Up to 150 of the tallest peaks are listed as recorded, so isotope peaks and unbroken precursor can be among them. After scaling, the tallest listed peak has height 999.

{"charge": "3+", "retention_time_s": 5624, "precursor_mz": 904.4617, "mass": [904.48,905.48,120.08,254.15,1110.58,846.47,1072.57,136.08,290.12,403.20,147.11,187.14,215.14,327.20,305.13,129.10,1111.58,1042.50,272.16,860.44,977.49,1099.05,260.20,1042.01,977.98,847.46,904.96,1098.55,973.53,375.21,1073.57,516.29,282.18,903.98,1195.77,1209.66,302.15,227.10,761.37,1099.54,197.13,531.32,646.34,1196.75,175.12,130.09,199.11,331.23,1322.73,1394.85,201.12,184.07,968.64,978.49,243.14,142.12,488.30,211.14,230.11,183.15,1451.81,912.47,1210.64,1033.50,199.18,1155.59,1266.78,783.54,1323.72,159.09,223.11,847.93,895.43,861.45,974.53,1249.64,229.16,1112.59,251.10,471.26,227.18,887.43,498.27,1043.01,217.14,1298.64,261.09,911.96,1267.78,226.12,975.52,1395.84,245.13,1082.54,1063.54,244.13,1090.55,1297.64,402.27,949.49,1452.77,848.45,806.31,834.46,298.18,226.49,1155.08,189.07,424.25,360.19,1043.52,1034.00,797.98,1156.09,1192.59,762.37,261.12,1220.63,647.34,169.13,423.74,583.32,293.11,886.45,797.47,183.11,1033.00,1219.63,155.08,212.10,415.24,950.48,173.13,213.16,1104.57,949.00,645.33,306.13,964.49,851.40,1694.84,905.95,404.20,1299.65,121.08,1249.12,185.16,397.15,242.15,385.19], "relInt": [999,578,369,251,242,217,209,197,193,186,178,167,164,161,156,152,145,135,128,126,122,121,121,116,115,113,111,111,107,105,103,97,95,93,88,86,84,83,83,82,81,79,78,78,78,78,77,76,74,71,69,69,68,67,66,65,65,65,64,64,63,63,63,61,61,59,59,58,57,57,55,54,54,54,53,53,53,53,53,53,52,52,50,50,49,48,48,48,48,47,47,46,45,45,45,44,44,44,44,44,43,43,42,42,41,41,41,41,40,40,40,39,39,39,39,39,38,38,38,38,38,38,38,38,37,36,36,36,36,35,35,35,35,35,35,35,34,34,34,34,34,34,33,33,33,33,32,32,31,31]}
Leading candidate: ITGMLLEMENQELVHLVEDDAALK
Conf.: 98%
Other possibilities: none
Mass error: +2.8 ppm | Explained intensity: 36% | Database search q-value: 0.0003 | Observed mass: 2710.363 Da | Residues whose order the peaks leave open: I1-T2, E9-E12, E18-D20
Labelled peaks:
y1-H2O 129.10
y1-NH3 130.09
y1 147.11
a2 187.14
b2-H2O 197.13
b2 215.14
b3-H2O 254.15
y2 260.20
b3 272.16
TGM internal 290.12
GML internal 302.15
y3 331.23
a4 375.21
b4-H2O 385.19
y4 402.27
b4 403.20
b4 13C 404.20
GMLL internal 415.24
b5-H2O 498.27
b5 516.29
y7 761.37
y8 860.44
y8 13C 861.45
y16(2+) 911.96
y9 973.53
y9 13C 974.53
y17(2+) 977.49
y17(2+) 13C 977.98
y17(2+) 13C2 978.49
y18-H2O(2+) 1033.00
y18-NH3(2+) 1033.50
y18-NH3(2+) 13C 1034.00
y18(2+) 1042.01
y18(2+) 13C 1042.50
y18(2+) 13C2 1043.01
y18(2+) 13C3 1043.52
y19(2+) 1098.55
y19(2+) 13C 1099.05
y10 1110.58
y10 13C 1111.58
y10 13C2 1112.59
y20(2+) 1155.08
y11 1209.66
y21(2+) 1220.63
y22(2+) 1249.12
y12 1322.73

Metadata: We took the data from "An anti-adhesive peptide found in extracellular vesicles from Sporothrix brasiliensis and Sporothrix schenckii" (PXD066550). The sample was obtained from Sporothrix sp. The peptides result from digestion with trypsin. Spectra were acquired by HCD fragmentation; the instrument was Orbitrap Exploris 480.